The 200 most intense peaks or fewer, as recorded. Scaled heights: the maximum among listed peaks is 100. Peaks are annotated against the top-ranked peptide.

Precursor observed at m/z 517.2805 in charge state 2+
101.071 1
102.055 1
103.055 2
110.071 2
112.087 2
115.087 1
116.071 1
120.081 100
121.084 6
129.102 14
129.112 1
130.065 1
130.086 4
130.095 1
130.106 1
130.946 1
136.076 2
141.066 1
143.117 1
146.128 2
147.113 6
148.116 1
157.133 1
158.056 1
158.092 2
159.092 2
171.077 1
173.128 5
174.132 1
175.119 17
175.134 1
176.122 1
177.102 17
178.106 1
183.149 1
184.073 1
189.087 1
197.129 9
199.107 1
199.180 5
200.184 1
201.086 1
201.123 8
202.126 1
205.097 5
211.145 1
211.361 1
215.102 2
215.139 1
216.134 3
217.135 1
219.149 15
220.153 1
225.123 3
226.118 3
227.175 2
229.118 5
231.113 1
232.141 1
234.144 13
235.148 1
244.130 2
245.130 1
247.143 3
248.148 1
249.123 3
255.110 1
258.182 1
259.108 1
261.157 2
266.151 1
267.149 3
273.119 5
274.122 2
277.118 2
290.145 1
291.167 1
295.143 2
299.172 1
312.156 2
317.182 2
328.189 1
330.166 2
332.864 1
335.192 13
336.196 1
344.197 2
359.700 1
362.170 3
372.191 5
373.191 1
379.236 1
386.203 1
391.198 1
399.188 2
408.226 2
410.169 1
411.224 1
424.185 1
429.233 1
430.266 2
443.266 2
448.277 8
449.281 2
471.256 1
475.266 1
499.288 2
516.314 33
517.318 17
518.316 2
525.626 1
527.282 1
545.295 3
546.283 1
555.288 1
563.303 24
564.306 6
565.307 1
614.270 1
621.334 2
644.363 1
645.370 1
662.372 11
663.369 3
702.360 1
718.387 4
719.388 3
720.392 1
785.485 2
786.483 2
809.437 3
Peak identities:
  147.113 y1 +K
  234.144 y2 +S
  335.192 y3 +T
  448.277 y4 +L
  563.303 y5 +D
  662.372 y6 +V
  809.437 y7 +F
  225.123 b2 +(-17.03)-QL
  372.191 b3 +F
  471.256 b4 +V
  129.102 y1-H2O
  130.086 y1-NH3
  216.134 y2-H2O
  317.182 y3-H2O
  430.266 y4-H2O
  545.295 y5-H2O
  546.283 y5-NH3
  644.363 y6-H2O
  197.129 a2
  344.197 a3
  443.266 a4
  171.077 internal-TS-H2O
  189.087 internal-TS
  201.123 internal-DL-CO
  215.102 internal-VD
  215.139 internal-LT
  219.149 internal-FV-CO
  229.118 internal-DL
  247.143 internal-FV
  261.157 internal-LF
  312.156 internal-DLT-H2O
  328.189 internal-VDL
  330.166 internal-DLT
  362.170 internal-FVD
  429.233 internal-VDLT
  101.071 imm Q
  120.081 imm F
  121.084 imm F iso1
  148.116 y1 iso1
  202.126 internal-DL-CO iso1
  217.135 y2-H2O iso1
  220.153 internal-FV-CO iso1
  235.148 y2 iso1
  248.148 internal-FV iso1
  336.196 y3 iso1
  373.191 b3 iso1
  449.281 y4 iso1
  564.306 y5 iso1
  565.307 y5 iso2
  645.370 y6-H2O iso1
Best match: (-17.03)-QLFVDLTSK [high, 99%]
Mods: cyclisation to pyroglutamate on the N-terminus | Molecular formula: C48H76N10O15 | Precursor error: -2.6 ppm | Share of listed intensity explained: 61% | Taxon: Neurospora crassa | Observed mass: 1032.546 Da | Residues whose order the peaks leave open: Q1-L2

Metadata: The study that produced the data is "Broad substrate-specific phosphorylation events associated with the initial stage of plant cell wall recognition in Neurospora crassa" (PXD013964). Sample from Neurospora crassa. Sample conditions: strain: FGSC 2489; genotype: wild type; medium: Vogel's salts, pre-grown on 2% sucrose; treatment: glucomannodextrins; dose: 2 mM; time: 2 minute. The peptides result from digestion with trypsin. Measurements were performed with Q Exactive as the instrument.